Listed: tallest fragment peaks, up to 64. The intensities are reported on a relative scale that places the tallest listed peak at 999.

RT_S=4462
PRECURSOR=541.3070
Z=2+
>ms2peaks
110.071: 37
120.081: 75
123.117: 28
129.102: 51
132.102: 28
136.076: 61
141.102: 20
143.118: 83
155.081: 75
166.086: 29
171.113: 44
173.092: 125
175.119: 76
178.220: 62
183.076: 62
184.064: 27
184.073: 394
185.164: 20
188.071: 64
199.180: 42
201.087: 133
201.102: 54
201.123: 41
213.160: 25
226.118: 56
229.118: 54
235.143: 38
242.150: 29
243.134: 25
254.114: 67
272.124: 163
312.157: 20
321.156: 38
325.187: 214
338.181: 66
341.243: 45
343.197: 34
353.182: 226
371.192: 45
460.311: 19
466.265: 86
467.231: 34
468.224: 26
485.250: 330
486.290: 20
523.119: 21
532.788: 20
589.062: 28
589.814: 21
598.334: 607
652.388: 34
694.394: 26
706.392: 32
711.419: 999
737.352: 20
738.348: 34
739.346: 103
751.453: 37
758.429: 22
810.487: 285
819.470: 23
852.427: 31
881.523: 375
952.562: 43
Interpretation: EAAVLLFYR (firm)
Mods: none; Monoisotopic mass: 1080.5968 Da; Explained intensity: 69%
Matched peaks: 711.419 is y5, 598.334 is y4, 881.523 is y7, 485.250 is y3, 810.487 is y6, 353.182 is b4-H2O, 272.124 is b3, 201.087 is b2, 173.092 is a2, 466.265 is b5-H2O, 143.118 is internal-AV-CO, 175.119 is y1, 120.081 is imm(F), 254.114 is b3-H2O, 338.181 is y2, 183.076 is b2-H2O, 136.076 is imm(Y), 371.192 is b4, 171.113 is internal-AV, 952.562 is y8, 321.156 is y2-NH3, 343.197 is a4, 242.150 is internal-AAV, 694.394 is y5-NH3, 468.224 is y3-NH3, 213.160 is internal-VL, 532.788 is p-NH3^2, 185.164 is internal-VL-CO

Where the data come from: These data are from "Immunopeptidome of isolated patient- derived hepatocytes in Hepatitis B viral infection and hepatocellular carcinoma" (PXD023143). The sample was obtained from Homo sapiens. Conditions of this sample: extract: HLA-I bound peptides (immunoprecipitation). The workflow contained no protease digestion step. MS instrument: Orbitrap Fusion Lumos | fragmentation: HCD.